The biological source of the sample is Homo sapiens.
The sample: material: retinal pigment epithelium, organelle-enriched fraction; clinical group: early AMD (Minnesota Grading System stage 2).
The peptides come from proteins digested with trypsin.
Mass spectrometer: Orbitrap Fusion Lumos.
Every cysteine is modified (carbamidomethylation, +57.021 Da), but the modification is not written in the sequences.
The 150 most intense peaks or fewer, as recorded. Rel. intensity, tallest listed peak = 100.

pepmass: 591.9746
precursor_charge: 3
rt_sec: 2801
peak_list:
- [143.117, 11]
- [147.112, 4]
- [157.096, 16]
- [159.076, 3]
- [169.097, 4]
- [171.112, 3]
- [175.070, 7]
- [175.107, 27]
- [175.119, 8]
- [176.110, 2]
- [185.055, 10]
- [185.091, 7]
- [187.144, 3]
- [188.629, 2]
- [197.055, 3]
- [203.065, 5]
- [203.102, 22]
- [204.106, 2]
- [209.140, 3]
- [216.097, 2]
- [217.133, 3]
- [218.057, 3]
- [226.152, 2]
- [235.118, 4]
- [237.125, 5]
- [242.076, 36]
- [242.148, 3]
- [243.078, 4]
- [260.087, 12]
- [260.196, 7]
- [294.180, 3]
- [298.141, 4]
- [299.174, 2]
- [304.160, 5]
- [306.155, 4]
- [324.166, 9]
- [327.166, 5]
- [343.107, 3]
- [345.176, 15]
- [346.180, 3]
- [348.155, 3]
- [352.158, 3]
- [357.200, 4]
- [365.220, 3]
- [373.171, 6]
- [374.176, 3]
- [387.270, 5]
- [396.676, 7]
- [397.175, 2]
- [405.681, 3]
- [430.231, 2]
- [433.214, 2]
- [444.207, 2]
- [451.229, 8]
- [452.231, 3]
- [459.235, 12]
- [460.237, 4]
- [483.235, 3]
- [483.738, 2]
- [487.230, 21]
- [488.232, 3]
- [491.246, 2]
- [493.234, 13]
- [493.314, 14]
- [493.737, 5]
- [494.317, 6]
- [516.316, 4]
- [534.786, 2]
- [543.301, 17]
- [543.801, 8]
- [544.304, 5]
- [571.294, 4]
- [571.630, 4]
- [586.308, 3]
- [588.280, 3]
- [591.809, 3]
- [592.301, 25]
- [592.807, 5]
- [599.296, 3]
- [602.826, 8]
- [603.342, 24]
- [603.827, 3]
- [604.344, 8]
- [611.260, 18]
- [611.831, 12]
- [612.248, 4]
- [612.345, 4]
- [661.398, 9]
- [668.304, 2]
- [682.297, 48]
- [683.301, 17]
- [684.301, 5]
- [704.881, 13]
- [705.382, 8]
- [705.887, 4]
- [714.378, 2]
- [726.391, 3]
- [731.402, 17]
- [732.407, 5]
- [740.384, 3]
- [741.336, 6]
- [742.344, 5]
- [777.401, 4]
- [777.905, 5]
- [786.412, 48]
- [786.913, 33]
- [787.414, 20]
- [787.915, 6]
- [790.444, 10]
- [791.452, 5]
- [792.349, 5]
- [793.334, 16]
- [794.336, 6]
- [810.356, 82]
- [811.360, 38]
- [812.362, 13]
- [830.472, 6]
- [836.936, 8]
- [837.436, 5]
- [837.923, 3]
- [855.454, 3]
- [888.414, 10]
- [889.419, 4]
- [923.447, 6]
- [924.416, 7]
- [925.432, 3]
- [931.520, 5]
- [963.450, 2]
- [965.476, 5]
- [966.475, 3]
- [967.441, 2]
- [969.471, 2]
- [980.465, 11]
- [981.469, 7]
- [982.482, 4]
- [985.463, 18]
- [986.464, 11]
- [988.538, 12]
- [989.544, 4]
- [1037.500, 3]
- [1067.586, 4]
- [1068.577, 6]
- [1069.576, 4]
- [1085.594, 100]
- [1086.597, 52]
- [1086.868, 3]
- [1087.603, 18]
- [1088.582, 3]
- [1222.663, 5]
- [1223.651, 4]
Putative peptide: TTYSVHPGTVQSELVR
Conf.: confident, 99%
Modifications: none
Molecular formula: C77H124N22O26
Error: -2.1 ppm
Cleavages seen: 13 of 15
Precursor neutral mass: 1772.902 Da
Order not fixed by the main ion series: S4-V5, L14-V15
Interpreted peaks: a2 (175.107); y1 (175.119); a2 iso1 (176.110); b2-18 (185.091); b2 (203.102); b2 iso1 (204.106); SVH-18 internal (306.155); SVH internal (324.166); b3-18 (348.155); y6-18^2+ (357.200); y3 (387.270); VQSE internal (444.207); YSVH internal (487.230); YSVH internal iso1 (488.232); y4 (516.316); y10-17^2+ (534.786); y10^2+ (543.301); y10^2+ iso1 (543.801); y10^2+ iso2 (544.304); y11-18^2+ (602.826); y5 (603.342); y5 iso1 (604.344); y11^2+ (611.831); y13^2+ (704.881); y13^2+ iso1 (705.382); y13^2+ iso2 (705.887); y6-17 (714.378); y6 (731.402); y6 iso1 (732.407); y14-18^2+ (777.401); y14-17^2+ (777.905); y14^2+ (786.412); y14^2+ iso1 (786.913); y14^2+ iso2 (787.414); y14^2+ iso3 (787.915); y7 (830.472); y15^2+ (836.936); y15^2+ iso1 (837.436); y8 (931.520); y9 (988.538); y9 iso1 (989.544); y10-18 (1067.586); y10-17 (1068.577); y10-17 iso1 (1069.576); y10 (1085.594); y10 iso1 (1086.597); y10 iso2 (1087.603); y11 (1222.663)